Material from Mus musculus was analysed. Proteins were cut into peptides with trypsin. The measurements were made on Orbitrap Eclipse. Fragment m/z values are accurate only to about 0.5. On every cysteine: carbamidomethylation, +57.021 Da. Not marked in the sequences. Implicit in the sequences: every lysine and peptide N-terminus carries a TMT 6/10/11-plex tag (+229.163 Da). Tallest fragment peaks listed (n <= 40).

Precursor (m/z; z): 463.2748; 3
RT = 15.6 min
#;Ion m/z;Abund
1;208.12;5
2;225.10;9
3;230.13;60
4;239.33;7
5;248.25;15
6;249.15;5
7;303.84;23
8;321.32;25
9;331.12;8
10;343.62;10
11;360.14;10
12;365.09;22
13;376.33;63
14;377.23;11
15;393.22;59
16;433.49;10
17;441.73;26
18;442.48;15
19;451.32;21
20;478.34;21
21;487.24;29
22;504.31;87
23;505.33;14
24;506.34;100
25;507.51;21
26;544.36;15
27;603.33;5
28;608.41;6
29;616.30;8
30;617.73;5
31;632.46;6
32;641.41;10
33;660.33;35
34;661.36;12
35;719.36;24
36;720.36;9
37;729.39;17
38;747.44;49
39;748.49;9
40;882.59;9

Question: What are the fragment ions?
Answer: 506.34 b2+ | 504.31 y2+ | 376.33 y1+ | 393.22 b1+ or y5++ | 747.44 b5+ | 660.33 b4+ | 441.73 y6++ | 321.32 y3++ | 507.51 b2+ M+1 | 478.34 a2+ | 729.39 b5-H2O+ | 505.33 y2+ M+1 | 661.36 b4+ M+1 | 377.23 y1+ M+1 | 641.41 y3+ | 748.49 b5+ M+1 | 882.59 y6+ | 603.33 b3+

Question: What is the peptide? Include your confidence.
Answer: YIPGSHQK (confidence 0.99)

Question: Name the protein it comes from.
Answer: Cytochrome P450 2J6 (Cyp2j6, O54750), residues 239 to 246.

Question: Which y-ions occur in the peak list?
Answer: y1, y2, y3 and y6.

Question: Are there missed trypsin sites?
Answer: No site was missed.